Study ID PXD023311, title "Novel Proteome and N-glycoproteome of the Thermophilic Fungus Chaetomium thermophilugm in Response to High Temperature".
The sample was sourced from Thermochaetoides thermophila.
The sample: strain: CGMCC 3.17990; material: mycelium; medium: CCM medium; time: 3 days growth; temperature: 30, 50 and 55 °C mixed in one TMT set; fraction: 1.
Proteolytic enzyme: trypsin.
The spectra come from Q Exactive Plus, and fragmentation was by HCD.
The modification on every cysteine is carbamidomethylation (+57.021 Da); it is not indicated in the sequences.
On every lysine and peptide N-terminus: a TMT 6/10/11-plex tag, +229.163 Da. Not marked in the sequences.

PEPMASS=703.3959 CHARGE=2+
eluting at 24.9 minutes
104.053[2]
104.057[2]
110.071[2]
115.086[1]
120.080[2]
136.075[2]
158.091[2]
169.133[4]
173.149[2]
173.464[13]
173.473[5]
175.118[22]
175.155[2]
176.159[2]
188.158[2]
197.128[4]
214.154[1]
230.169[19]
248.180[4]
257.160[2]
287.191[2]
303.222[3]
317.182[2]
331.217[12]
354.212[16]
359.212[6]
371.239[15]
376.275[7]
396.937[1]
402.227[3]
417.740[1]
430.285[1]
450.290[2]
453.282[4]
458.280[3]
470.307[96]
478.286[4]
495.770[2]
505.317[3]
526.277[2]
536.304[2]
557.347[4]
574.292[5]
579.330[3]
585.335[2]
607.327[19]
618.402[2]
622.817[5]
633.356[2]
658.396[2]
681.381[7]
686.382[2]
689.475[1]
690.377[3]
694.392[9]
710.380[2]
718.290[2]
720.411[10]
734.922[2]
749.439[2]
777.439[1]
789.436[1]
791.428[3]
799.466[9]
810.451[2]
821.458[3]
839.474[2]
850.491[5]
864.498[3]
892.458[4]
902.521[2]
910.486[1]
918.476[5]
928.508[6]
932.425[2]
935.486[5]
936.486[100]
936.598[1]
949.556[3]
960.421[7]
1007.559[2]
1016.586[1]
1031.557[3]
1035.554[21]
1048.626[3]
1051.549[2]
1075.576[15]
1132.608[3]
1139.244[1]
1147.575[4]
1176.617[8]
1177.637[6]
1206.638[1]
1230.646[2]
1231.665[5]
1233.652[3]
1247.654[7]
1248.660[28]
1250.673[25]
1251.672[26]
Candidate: TFELTDVPVR
ID confidence: near certain
Theoretical neutral mass: 1404.7816 Da | Intensity explained: 60% | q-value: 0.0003 | Taxon: Chaetomium thermophilum | Order taken from the database: none
What each peak is: 120.080: imm. F; 158.091: y_1-NH3; 169.133: int VP-CO; 175.118: y_1; 197.128: int VP; 230.169: tag ion; 257.160: y_2-NH3; 303.222: a_1; 331.217: b_1; 354.212: y_3-NH3; 371.239: y_3; 450.290: a_2; 453.282: y_4-NH3; 470.307: y_4; 478.286: b_2; 579.330: a_3; 585.335: y_5; 607.327: b_3; 686.382: y_6; 694.392: parent-H2O 2+; 720.411: b_4; 799.466: y_7; 821.458: b_5; 918.476: b_6-H2O; 928.508: y_8; 936.486: b_6; 1007.559: a_7; 1035.554: b_7; 1075.576: y_9; 1132.608: b_8; 1231.665: b_9